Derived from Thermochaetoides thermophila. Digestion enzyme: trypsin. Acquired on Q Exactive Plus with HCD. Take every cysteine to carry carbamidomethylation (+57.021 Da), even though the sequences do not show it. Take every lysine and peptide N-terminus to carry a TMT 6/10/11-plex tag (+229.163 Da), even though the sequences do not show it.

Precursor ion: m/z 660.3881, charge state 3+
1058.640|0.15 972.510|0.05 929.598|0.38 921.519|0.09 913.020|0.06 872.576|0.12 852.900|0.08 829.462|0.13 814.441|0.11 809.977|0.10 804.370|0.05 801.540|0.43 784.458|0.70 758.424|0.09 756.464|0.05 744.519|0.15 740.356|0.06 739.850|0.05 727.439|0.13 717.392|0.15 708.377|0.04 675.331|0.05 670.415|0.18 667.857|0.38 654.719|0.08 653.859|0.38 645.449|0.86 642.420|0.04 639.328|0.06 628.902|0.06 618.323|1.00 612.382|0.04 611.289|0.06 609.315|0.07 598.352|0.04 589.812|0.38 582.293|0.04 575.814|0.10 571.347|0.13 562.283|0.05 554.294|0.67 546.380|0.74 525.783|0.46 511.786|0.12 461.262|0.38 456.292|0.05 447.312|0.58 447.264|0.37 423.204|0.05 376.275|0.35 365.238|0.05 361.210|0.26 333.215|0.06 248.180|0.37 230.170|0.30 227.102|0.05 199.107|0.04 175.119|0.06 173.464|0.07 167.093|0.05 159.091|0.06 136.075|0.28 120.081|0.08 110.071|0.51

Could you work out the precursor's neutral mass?
1978.142 Da, which is the difference m/z − 1.00728 multiplied by 3.

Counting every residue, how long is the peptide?
Peptide length = 16 residues.

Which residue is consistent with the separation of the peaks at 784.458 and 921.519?
The residue mass of histidine (H) is 137.059, which matches the gap of 137.061.

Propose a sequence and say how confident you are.
MPLVGGHEGAGVVVAK [99%]

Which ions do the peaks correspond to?
b11++ 618.323 | y4 645.449 | y3 546.380 | b6 784.458 | b9++ 554.294 | y2 447.312 | H immonium 110.071 | b8++ 525.783 | y6 801.540 | b10++ 589.812 | b7++ 461.262 | y8 929.598 | b12++ 667.857 | y1 376.275 | intact tag 230.170 | b1 361.210 | b4 670.415 | b13++ 717.392 | y9 1058.640 | y5 744.519 | b3 571.347 | b5 727.439 | y7 872.576 | y15++ 809.977 | b7 921.519 | precursor-NH3+++ 654.719 | b11-H2O++ 609.315 | a1 333.215 | a6 756.464 | a4 642.420 | y10++ 598.352

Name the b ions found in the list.
b1, b3, b4, b5, b6, b7, b8, b9, b10, b11, b12 and b13.

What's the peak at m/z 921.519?
Ion: b7. m/z: 921.519. Corresponds to the first 7 residues (MPLVGGH), charge 1+.

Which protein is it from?
alcohol dehydrogenase (CTHT_0004620, G0RXX4, Chaetomium thermophilum), residues 64 to 79.

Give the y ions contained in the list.
y1, y2, y3, y4, y5, y6, y7, y8, y9, y10 and y15.